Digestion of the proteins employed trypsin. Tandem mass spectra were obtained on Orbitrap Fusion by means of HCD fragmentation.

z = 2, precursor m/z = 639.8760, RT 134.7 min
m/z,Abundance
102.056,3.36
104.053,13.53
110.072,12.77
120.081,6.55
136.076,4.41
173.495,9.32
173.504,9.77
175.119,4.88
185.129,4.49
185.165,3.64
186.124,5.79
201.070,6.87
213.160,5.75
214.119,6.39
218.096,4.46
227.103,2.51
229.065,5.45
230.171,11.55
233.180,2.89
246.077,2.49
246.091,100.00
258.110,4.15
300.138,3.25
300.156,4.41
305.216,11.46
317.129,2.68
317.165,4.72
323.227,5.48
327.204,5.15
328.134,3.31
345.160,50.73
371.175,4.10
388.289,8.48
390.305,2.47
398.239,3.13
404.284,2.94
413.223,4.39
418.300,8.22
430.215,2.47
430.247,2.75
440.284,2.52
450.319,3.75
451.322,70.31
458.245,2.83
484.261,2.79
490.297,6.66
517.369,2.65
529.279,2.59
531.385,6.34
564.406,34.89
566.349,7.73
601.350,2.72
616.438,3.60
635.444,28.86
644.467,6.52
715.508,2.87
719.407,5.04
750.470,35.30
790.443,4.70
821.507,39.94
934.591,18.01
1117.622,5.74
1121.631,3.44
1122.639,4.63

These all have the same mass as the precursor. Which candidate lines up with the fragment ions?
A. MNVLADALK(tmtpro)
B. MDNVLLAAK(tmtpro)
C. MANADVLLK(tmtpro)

A = MNVLADALK(tmtpro). Per candidate, the matched b and y ions number 10 for A, 1 for B and 3 for C.

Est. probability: 99%
Identified fragments: {"y1": 451.322, "y2": 564.406, "y3": 635.444, "y4": 750.470, "y5": 821.507, "y6": 934.591, "b2": 246.091, "b3": 345.160, "b4": 458.245, "b5": 529.279, "b2-NH3": 229.065, "b3-NH3": 328.134, "a2": 218.096, "a3": 317.165, "a4": 430.247, "int LA": 185.129, "int VL-CO": 185.165, "int NV-CO": 186.124, "int VL": 213.160, "int NV": 214.119, "int ADA": 258.110, "int LAD": 300.156, "int NVL": 327.204, "int NVLA": 398.239, "Imm-M": 104.053, "intact tag": 305.216}